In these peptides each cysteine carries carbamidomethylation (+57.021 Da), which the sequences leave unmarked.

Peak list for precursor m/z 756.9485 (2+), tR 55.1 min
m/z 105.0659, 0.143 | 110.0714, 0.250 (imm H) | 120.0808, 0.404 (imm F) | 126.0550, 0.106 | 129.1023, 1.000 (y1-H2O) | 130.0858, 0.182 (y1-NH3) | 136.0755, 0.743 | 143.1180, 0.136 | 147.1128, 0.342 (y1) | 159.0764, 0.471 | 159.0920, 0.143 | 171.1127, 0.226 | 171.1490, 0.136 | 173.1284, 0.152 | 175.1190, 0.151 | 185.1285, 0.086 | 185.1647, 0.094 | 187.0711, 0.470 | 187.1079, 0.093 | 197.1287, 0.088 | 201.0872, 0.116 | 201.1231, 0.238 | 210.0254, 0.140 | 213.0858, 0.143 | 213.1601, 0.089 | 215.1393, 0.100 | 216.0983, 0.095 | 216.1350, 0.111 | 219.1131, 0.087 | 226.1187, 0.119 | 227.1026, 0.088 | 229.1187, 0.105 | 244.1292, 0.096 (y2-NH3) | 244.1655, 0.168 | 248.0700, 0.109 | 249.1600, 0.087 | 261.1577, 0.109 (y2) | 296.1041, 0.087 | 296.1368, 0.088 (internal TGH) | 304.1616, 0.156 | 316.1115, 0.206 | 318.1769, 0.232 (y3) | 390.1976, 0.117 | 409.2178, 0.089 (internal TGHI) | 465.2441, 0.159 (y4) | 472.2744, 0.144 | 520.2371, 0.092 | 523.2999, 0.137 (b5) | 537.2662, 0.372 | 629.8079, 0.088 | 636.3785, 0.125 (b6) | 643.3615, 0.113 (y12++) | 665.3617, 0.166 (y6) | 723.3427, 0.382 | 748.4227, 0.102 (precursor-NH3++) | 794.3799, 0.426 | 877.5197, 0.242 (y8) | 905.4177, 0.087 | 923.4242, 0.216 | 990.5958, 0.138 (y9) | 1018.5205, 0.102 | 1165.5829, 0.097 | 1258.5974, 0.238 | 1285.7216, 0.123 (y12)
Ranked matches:
  KVTGHILVSLFGNK: very strong
Modifications: none
Error: +0.0 ppm
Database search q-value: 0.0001
Residues the ladder does not order: K1-V2, T3-H5, L7-V8, S9-L10

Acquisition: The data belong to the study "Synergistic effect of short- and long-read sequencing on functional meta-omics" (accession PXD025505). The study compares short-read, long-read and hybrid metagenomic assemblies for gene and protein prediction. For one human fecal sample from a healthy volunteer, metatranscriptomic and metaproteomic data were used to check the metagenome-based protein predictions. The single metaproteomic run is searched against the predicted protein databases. Digestion protease: trypsin. Spectrometer: Q Exactive HF.